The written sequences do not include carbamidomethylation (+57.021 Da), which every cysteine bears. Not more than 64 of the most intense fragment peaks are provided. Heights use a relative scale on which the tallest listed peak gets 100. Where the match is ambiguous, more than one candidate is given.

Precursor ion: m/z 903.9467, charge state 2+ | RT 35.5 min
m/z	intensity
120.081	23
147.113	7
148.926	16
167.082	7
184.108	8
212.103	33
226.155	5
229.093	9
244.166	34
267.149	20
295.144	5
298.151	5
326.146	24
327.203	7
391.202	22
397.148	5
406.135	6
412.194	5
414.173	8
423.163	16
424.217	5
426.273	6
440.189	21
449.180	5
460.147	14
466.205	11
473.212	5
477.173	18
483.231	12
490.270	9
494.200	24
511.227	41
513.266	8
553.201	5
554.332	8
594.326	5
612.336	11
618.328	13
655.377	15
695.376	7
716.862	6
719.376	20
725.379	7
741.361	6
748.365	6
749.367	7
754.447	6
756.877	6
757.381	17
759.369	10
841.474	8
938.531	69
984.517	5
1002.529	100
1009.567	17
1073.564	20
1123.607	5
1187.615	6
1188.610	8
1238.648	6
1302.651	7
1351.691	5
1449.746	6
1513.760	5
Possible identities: {"FFPNNNAPSVTGAVM(+15.99)PK": "99%"}
Chemical formula: C81H123N21O24S | Error: +1.0 ppm | Matched intensity: 65% | Cleavages seen: 10 of 16 | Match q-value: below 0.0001 | Residues the ladder does not order: P3-N5, P8-V10, G12-A13
Fragment annotation: [(147.113, "y1"), (244.166, "y2"), (391.202, "y3"), (490.270, "y4"), (618.328, "y6"), (719.376, "y7"), (1002.529, "y10"), (1073.564, "y11"), (1187.615, "y12"), (756.877, "y15++"), (295.144, "b2"), (226.155, "y2-H2O"), (327.203, "y3-CH4SO"), (426.273, "y4-CH4SO"), (554.332, "y6-CH4SO"), (655.377, "y7-CH4SO"), (754.447, "y8-CH4SO"), (841.474, "y9-CH4SO"), (938.531, "y10-CH4SO"), (984.517, "y10-H2O"), (1009.567, "y11-CH4SO"), (1123.607, "y12-CH4SO"), (1351.691, "y14-CH4SO"), (748.365, "y15-NH3++"), (267.149, "a2"), (326.146, "internal PNN"), (414.173, "internal NNNA"), (440.189, "internal PNNN"), (473.212, "internal FPNN"), (511.227, "internal PNNNA"), (513.266, "internal PSVTGA"), (120.081, "immonium F"), (1188.610, "y12 isotope")]

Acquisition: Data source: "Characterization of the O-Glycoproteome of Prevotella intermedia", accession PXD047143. Origin (species): Prevotella intermedia ATCC 25611 = DSM 20706. Conditions of this sample: strain: ATCC 25611. Protein digestion was performed with trypsin. The peptides were measured on Orbitrap Fusion Lumos.